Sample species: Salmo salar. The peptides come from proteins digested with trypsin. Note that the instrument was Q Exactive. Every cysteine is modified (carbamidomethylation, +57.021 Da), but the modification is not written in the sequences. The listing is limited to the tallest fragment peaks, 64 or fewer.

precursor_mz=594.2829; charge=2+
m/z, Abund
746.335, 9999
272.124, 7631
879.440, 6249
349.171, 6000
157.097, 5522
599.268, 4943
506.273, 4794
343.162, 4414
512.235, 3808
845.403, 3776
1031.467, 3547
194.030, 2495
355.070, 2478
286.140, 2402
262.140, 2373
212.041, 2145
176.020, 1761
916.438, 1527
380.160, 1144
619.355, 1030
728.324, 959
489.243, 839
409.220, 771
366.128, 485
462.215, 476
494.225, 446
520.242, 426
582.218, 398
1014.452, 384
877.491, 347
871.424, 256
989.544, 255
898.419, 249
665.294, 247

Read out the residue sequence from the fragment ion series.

From precursor m/z 594.2829 and charge 2+, the neutral mass comes to 1186.551 Da.

Here is the y series, read from the C-terminus and starting from water plus a proton (19.018):
y2 262.140: +243.122 = tentatively D + K, or R + S, order unknown
y3 349.171: +87.031 = S
y4 512.235: +163.064 = Y
y5 599.268: +87.033 = S
y6 746.335: +147.067 = F
y7 845.403: +99.068 = V
y8 916.438: +71.035 = A
y9 1031.467: +115.029 = D
Taking the last y ion from MH+ leaves 156.09 = tentatively R, or G + V, order unknown

b ladder from the N-terminus, baseline proton = 1.007:
b? 157.097: +156.090 = tentatively R, or G + V, order unknown
b? 272.124: +115.027 = D
b? 343.162: +71.038 = A

Combined: <gap 156.090>DAVFSYS<gap 243.122>. These steps give only the mass of each gap.

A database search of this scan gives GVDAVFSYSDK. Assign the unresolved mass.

GV weighs 156.090, for the gap of 156.090.
DK weighs 243.122, for the gap of 243.122.
Whole peptide: calculated 1186.551 Da, measured 1186.551.

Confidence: 99%
Peak assignments: 157.097 b2+, 262.140 y2+, 272.124 b3+, 286.140 internal VDA, 343.162 b4+, 349.171 y3+, 366.128 internal YSD, 494.225 y4-H2O+, 512.235 y4+, 599.268 y5+, 728.324 y6-H2O+, 746.335 y6+, 845.403 y7+, 916.438 y8+, 1031.467 y9+